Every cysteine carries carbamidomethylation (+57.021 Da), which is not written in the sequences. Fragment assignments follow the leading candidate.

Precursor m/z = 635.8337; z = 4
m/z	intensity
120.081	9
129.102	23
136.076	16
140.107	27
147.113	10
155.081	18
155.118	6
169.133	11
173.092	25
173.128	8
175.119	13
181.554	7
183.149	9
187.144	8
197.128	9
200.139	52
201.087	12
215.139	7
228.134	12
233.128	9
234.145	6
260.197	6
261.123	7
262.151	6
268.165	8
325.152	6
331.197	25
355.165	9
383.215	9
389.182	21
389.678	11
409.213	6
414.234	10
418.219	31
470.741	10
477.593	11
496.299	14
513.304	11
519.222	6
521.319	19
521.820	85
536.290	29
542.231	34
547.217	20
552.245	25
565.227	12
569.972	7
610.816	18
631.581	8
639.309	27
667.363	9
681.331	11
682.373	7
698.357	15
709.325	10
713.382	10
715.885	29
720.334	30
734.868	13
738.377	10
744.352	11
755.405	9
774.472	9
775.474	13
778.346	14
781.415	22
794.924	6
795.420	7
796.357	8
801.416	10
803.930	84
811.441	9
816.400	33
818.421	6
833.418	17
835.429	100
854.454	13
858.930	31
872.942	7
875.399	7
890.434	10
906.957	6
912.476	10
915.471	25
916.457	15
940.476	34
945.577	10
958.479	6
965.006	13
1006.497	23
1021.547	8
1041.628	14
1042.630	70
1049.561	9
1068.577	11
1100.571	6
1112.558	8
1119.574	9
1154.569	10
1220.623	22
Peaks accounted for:
175.12 → y(1) +R
383.22 → y(3) +AH
496.30 → y(4) +I
698.36 → y(6) +SD
811.44 → y(7) +L
940.48 → y(8) +E
470.74 → y(8) 2+
1068.58 → y(9) +K
755.41 → y(12) 2+ +EQK[+56.0262]
803.93 → y(13) 2+ +P
536.29 → y(13) 3+
854.45 → y(14) 2+ +T
569.97 → y(14) 3+
261.12 → b(2) +PY
389.18 → b(3) +Q
552.25 → b(4) +Y
720.33 → b(6) +PA
833.42 → b(7) +L
681.33 → y(6)-NH3
682.37 → y(11)-NH3 2+
794.92 → y(13)-H2O 2+
795.42 → y(13)-NH3 2+
916.46 → b(8)-H2O
233.13 → a(2)
631.58 → prec-NH3 4+
136.08 → immonium Y
Sequences that fit:
1. PYQYPALTPEQK[+56.0262]KELSDIAHR (prob. 80%)
2. something else (prob. 20%)

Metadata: Species in the dataset: Escherichia coli and Homo sapiens. Sample details: strain: A549; material: cells; treatment: 4% formaldehyde fixation; dose: 1 mM labeling reagent; time: 30 min labeling; medium: Ham's F-12K with 10% FBS. Enzyme used for proteolysis: trypsin. Fragmentation was carried out by HCD, with Orbitrap Eclipse as the instrument.